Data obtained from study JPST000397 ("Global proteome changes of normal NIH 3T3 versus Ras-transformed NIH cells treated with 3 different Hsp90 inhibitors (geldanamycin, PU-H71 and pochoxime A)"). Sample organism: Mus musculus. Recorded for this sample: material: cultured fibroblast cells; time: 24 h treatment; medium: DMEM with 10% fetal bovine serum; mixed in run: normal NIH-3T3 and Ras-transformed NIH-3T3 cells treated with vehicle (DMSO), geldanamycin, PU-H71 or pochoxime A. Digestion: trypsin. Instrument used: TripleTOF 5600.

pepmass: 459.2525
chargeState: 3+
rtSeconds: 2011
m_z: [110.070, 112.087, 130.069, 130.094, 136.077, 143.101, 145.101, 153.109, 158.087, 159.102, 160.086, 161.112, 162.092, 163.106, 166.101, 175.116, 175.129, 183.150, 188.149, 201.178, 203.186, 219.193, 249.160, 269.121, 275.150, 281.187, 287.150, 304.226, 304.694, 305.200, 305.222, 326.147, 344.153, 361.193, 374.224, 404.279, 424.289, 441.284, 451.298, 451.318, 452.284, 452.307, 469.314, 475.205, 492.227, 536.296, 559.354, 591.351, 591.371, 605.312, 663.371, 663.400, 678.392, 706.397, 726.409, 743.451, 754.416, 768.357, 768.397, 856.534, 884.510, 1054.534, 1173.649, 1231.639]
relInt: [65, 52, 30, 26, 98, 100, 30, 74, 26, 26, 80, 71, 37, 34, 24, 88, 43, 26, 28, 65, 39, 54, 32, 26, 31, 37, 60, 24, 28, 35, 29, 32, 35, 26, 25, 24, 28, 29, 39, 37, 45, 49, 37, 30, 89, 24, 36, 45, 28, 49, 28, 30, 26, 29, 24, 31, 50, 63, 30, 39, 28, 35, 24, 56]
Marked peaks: 175.12 y1 +R, 492.23 y4 +MGE, 605.31 y5 +L, 768.36 y6 +Y, 452.28 b1 +[iTRAQ8plex]-F, 304.69 b2++ +R, 344.15 y3-NH3, 475.21 y4-NH3, 591.35 b2-NH3, 754.42 b3-NH3, 424.29 a1, 743.45 a3, 112.09 immonium R-NH3, 136.08 immonium Y
Best match: [iTRAQ8plex]-FRYLMGER
Confidence: 99%
Modified residues: an iTRAQ 8-plex tag on the N-terminus; Mass error: -2.0 ppm; Share of listed intensity explained: 28%; Cleavages seen: 5 of 7; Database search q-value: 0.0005; Protein match: L-lactate dehydrogenase A chain (Ldha, P06151); Residues: 170-177; Neutral mass: 1374.736 Da; Residues the ladder does not order: M5-E7